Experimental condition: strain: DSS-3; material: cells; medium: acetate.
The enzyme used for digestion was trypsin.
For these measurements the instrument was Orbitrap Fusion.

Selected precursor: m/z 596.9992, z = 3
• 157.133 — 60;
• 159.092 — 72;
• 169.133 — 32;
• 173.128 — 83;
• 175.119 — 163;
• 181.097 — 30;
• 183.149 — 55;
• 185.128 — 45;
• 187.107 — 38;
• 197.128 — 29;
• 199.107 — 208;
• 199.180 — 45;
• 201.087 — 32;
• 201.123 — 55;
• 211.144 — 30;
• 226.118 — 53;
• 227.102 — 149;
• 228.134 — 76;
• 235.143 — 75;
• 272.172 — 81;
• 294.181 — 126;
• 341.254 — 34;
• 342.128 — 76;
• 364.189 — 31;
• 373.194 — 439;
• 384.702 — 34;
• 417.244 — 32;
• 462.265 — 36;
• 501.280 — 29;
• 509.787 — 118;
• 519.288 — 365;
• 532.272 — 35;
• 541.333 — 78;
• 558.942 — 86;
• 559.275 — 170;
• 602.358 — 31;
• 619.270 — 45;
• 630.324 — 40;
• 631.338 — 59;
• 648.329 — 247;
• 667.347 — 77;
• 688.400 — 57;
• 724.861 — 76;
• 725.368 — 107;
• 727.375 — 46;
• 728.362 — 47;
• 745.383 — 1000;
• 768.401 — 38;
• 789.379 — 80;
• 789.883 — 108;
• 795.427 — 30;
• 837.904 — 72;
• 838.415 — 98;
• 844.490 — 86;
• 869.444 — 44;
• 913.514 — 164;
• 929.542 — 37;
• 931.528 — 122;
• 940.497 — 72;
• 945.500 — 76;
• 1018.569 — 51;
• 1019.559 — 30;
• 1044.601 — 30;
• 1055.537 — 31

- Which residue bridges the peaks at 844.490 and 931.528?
  gap=87.038; residue=serine (S); residue mass=87.032

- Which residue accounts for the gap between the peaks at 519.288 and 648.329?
  Here the gap is 129.041, a match for glutamate (E) with its residue mass of 129.043.

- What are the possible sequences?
  1. KVLAEFGVSLPEGTSVR	0.99

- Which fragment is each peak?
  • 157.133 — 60 [int. LA-CO];
• 159.092 — 72 [none];
• 169.133 — 32 [none];
• 173.128 — 83 [int. SL-CO];
• 175.119 — 163 [y1];
• 181.097 — 30 [none];
• 183.149 — 55 [none];
• 185.128 — 45 [int. LA];
• 187.107 — 38 [int. VS];
• 197.128 — 29 [none];
• 199.107 — 208 [int. PE-CO];
• 199.180 — 45 [none];
• 201.087 — 32 [int. AE];
• 201.123 — 55 [int. SL];
• 211.144 — 30 [b2-NH3];
• 226.118 — 53 [none];
• 227.102 — 149 [int. PE];
• 228.134 — 76 [none];
• 235.143 — 75 [none];
• 272.172 — 81 [none];
• 294.181 — 126 [none];
• 341.254 — 34 [b3];
• 342.128 — 76 [none];
• 364.189 — 31 [y7-H2O(2+)];
• 373.194 — 439 [y7(2+)];
• 384.702 — 34 [none];
• 417.244 — 32 [none];
• 462.265 — 36 [y4];
• 501.280 — 29 [y5-H2O];
• 509.787 — 118 [none];
• 519.288 — 365 [y5];
• 532.272 — 35 [none];
• 541.333 — 78 [b5];
• 558.942 — 86 [none];
• 559.275 — 170 [none];
• 602.358 — 31 [none];
• 619.270 — 45 [none];
• 630.324 — 40 [y6-H2O];
• 631.338 — 59 [none];
• 648.329 — 247 [y6];
• 667.347 — 77 [none];
• 688.400 — 57 [b6];
• 724.861 — 76 [none];
• 725.368 — 107 [none];
• 727.375 — 46 [y7-H2O];
• 728.362 — 47 [y7-NH3];
• 745.383 — 1000 [y7];
• 768.401 — 38 [none];
• 789.379 — 80 [none];
• 789.883 — 108 [none];
• 795.427 — 30 [none];
• 837.904 — 72 [none];
• 838.415 — 98 [none];
• 844.490 — 86 [b8];
• 869.444 — 44 [none];
• 913.514 — 164 [b9-H2O];
• 929.542 — 37 [none];
• 931.528 — 122 [b9];
• 940.497 — 72 [none];
• 945.500 — 76 [y9];
• 1018.569 — 51 [none];
• 1019.559 — 30 [none];
• 1044.601 — 30 [b10];
• 1055.537 — 31 [none]

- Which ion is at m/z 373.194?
  m/z 373.194 corresponds to y7(2+), i.e. the last 7 residues (PEGTSVR), charge 2+.

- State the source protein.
  nitrile hydratase (nthA, Q5LTU8, Ruegeria pomeroyi), residues 141 to 157.

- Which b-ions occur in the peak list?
  b3, b5, b6, b8, b9 and b10.

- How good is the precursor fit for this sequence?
  Against the calculated m/z of 597.0000, the error is -1.3 ppm.